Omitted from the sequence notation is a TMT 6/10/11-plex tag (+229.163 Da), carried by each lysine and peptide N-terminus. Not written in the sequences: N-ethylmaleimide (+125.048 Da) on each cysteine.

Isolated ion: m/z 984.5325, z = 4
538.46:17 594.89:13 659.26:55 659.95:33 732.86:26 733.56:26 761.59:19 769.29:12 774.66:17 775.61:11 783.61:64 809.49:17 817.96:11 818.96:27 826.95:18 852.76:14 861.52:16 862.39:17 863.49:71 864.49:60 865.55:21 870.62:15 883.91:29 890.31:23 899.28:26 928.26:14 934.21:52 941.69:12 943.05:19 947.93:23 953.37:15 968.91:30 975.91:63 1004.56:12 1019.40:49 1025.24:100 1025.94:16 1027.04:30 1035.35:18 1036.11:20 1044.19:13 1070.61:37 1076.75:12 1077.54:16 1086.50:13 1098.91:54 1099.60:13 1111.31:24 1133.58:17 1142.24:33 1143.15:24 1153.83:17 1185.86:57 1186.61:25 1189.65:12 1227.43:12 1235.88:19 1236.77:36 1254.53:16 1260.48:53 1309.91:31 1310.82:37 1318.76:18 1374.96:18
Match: TKSENGLEFTSSGSANTETTKVN(deam)GSLETK
Est. probability: 0.90
Error: +4.5 ppm
Share of listed intensity explained: 39%
Backbone bonds with an ion: 12 of 28
Protein: Non-selective voltage-gated ion channel VDAC1 (Vdac1, Q60932)
Residues: 46-74
Organism: Mus musculus
Measured neutral mass: 3934.101 Da
Order taken from the database: T1-G6, F9-T10, A15-N16, T17-K21, V22-N23, G24-E27, T28-K29
Peak labels: 863.49 y(6), 1077.54 y(8), 1027.04 y(15)++, 1098.91 y(17)++, 1142.24 y(18)++, 1185.86 y(19)++, 1309.91 y(21)++, 538.46 b(6)++, 594.89 b(7)++, 659.26 b(8)++, 783.61 b(10)++, 826.95 b(11)++, 870.62 b(12)++, 899.28 b(13)++, 1035.35 b(16)++, 1025.24 b(23)+++, 1153.83 b(27)+++, 1076.75 b(17)-H2O++, 732.86 b(9)++ or y(17)+++

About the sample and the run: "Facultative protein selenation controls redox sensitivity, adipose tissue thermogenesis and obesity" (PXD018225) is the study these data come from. Species sampled: Mus musculus. For digestion, trypsin was used. MS instrument: LTQ Orbitrap Velos | fragmentation: CID. Fragments were measured at unit resolution, so match them within 0.5 m/z.